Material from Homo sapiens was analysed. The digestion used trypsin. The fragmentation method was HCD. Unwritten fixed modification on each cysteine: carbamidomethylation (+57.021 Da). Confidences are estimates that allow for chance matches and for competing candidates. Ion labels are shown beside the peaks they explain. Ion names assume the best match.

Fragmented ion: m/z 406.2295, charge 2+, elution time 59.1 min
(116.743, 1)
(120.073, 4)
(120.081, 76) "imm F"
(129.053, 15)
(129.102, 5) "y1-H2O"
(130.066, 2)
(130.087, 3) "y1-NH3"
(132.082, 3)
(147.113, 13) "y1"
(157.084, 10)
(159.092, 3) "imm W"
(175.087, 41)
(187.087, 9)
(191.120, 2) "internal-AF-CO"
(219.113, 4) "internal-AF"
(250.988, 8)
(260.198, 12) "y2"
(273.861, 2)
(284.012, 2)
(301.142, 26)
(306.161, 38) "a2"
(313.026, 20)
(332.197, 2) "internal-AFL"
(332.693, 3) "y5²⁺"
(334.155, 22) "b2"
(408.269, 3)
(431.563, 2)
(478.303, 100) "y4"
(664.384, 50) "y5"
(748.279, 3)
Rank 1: FWAFLK [probable, 90%]
Elemental formula: C44H58N8O7 | Mass error: +2.0 ppm | Intensity explained: 69% | Source protein: La-related protein 1 (LARP1, Q6PKG0) | Protein positions: 993-998 | Organism: Homo sapiens | Stretches of unproven order: A3-F4